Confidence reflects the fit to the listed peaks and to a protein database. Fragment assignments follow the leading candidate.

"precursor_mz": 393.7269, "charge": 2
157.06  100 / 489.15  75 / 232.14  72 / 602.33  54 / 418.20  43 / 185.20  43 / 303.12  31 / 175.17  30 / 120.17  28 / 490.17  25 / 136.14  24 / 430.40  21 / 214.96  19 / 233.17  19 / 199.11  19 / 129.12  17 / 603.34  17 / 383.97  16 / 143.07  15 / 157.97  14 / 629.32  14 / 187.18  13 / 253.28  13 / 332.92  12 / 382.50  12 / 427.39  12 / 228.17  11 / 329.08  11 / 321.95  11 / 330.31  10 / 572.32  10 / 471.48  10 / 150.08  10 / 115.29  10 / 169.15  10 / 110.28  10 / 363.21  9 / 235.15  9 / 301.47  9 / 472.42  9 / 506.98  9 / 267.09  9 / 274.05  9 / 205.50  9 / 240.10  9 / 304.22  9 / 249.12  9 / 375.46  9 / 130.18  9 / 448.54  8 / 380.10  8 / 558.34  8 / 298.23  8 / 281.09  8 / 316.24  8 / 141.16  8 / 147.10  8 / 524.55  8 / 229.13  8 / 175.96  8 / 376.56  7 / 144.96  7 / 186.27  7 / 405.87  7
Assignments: 157.06 (a2+ or y1-H2O+), 175.17 (y1+), 185.20 (b2+), 232.14 (y2+), 298.23 (b3+), 418.20 (y4+), 489.15 (y5+), 490.17 (y5+ M+1), 602.33 (y6+), 603.34 (y6+ M+1)
Potential peptides: {"ALIAADGR": "80%", "AILDAQR": "15%"}
Measured neutral mass: 785.439 Da

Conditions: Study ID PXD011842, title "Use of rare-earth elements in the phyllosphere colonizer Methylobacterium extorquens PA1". Material from Methylorubrum extorquens PA1 was analysed. Experimental condition: strain: PA1; material: bacterial cells; setting: in planta (Arabidopsis thaliana phyllosphere). Cleaved with trypsin. Note that the data were acquired on Orbitrap Fusion with HCD fragmentation. Expect fragment mass errors of up to 0.5 m/z.